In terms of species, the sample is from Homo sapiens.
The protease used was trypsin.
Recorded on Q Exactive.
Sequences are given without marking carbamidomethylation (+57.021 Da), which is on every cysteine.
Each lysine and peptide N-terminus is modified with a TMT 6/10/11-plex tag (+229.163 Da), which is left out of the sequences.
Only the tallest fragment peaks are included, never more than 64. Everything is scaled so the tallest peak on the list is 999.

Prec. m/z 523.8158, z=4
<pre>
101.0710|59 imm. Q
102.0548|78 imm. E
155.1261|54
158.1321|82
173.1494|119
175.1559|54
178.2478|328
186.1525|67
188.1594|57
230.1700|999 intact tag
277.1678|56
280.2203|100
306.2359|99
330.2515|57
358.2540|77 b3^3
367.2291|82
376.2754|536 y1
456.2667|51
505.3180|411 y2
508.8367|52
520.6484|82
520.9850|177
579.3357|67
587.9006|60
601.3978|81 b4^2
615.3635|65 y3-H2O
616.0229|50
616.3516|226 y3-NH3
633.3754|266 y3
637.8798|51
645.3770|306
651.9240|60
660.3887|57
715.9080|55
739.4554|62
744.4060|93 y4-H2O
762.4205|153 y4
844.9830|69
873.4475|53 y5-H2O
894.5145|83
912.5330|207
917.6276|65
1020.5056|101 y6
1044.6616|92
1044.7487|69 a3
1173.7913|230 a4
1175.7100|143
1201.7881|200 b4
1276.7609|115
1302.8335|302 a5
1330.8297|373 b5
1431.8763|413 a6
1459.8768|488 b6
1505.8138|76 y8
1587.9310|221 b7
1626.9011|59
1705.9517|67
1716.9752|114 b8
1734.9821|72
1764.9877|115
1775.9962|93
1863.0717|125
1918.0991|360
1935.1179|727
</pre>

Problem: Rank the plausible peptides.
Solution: KKQEEEQEK (0.99)